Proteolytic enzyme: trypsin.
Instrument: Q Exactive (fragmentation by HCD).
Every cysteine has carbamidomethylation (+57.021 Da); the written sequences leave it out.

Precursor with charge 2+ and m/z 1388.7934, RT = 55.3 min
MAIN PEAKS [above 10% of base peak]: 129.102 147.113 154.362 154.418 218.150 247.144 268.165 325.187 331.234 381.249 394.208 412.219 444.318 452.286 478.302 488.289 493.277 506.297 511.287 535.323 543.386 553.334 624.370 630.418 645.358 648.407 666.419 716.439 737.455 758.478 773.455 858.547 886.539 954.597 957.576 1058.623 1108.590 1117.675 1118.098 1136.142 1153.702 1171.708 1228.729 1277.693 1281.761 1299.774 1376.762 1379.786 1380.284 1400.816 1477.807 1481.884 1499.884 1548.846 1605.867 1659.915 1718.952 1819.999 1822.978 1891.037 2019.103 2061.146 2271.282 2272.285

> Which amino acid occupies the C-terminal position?
Lysine, i.e. K.

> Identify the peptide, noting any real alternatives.
KITYPLGLATLGATVCYPVQSVIIAK
Probability correct: 99%

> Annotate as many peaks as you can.
129.102 is y_1-H2O | 147.113 is y_1 | 218.150 is y_2 | 268.165 is int. PLG | 325.187 is int. PVQ | 331.234 is y_3 | 381.249 is int. PLGL | 412.219 is int. PVQS | 444.318 is y_4 | 452.286 is int. PLGLA | 478.302 is a_4 | 488.289 is b_4-H2O | 506.297 is b_4 | 511.287 is int. PVQSV | 543.386 is y_5 | 553.334 is int. PLGLAT | 624.370 is int. PVQSVI | 630.418 is y_6 | 716.439 is b_6 | 758.478 is y_7 | 773.455 is b_7 | 858.547 is a_8 | 886.539 is b_8 | 954.597 is y_9 | 957.576 is b_9 | 1058.623 is b_10 | 1108.590 is b_21-H2O(2+) | 1136.142 is y_22(2+) | 1153.702 is b_11-H2O | 1171.708 is b_11 | 1228.729 is b_12 | 1277.693 is y_11 | 1281.761 is b_13-H2O | 1299.774 is b_13 | 1376.762 is y_12 | 1379.786 is parent-H2O(2+) | 1380.284 is parent-NH3(2+) | 1400.816 is b_14 | 1477.807 is y_13 | 1481.884 is b_15-H2O | 1499.884 is b_15 | 1548.846 is y_14 | 1605.867 is y_15 | 1659.915 is b_16 | 1718.952 is y_16 | 1819.999 is y_17 | 1822.978 is b_17 | 1891.037 is y_18 | 2019.103 is b_19 | 2061.146 is y_20 | 2271.282 is y_22 | 2272.285 is y_22 iso1

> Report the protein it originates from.
MICOS complex subunit MIC27 (APOOL, Q6UXV4), residues 137 to 162.

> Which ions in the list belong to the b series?
b4, b6, b7, b8, b9, b10, b11, b12, b13, b14, b15, b16, b17 and b19.